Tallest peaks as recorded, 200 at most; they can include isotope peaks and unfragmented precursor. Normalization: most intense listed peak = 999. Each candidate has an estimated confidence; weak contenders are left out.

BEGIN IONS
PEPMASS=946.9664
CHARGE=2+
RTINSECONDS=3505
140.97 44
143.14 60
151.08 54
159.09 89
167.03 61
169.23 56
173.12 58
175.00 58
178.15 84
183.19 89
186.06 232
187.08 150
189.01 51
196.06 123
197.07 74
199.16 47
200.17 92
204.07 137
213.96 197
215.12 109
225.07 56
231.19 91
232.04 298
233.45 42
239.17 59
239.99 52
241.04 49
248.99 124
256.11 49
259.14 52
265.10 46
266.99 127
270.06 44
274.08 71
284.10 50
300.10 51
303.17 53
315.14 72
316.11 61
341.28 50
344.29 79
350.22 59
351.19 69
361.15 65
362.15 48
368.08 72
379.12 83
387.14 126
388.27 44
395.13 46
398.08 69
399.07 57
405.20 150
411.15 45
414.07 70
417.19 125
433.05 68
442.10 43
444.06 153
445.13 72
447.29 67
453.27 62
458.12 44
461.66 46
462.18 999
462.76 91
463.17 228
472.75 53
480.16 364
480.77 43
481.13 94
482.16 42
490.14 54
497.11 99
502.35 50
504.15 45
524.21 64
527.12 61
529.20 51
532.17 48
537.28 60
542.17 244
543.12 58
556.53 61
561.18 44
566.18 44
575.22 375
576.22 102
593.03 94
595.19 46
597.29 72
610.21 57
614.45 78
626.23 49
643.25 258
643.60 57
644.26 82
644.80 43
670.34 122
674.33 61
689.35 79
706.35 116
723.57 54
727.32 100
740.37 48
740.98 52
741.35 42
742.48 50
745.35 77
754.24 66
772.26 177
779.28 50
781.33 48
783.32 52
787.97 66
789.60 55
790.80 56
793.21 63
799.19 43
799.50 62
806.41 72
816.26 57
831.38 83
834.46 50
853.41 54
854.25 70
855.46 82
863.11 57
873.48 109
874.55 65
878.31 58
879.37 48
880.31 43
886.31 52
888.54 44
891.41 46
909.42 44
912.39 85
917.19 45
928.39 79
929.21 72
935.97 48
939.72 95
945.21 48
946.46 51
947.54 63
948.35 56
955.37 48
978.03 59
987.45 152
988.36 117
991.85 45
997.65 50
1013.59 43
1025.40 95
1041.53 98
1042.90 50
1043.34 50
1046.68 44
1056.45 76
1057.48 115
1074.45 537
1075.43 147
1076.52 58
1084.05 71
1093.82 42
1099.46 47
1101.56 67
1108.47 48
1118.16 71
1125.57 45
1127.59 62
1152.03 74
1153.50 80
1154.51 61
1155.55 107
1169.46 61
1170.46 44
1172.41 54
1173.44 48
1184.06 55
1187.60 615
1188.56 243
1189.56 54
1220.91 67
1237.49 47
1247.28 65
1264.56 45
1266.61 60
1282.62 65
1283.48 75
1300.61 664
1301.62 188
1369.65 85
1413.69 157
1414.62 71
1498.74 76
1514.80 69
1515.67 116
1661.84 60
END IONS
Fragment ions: y3 = 405.20; y4 = 542.17; y5 = 643.25; y6 = 772.26; y7 = 873.48; y8 = 987.45; y9 = 1074.45; y10 = 1187.60; y11 = 1300.61; y12 = 1413.69; y13 = 1514.80; y14 = 1661.84; y14++ = 831.38; b2 = 232.04; b3 = 379.12; b4 = 480.16; b6 = 706.35; y2-NH3 = 259.14; y3-H2O = 387.14; y4-H2O = 524.21; y5-NH3 = 626.23; y9-H2O = 1056.45; y9-NH3 = 1057.48; y11-H2O = 1282.62; b2-H2O = 213.96; b3-H2O = 361.15; b4-H2O = 462.18; b5-H2O = 575.22; b8-H2O = 888.54; a2 = 204.07; a3 = 351.19; y3-H2O isotope = 388.27; y4 isotope = 543.12; b5-H2O isotope = 576.22; y7 isotope = 874.55; y8 isotope = 988.36; y9 isotope = 1075.43; y10 isotope = 1188.56; y11 isotope = 1301.62; y12 isotope = 1414.62
ID: (cam)-SSFTILLSNTETHEEK
Match confidence: likely, 75%
Could also be: another sequence or form [unlikely, 25%]
Measured neutral mass: 1891.918 Da

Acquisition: The sample was digested using trypsin. Fragmented by HCD. Low-resolution MS/MS; allow 0.5 m/z on fragment masses.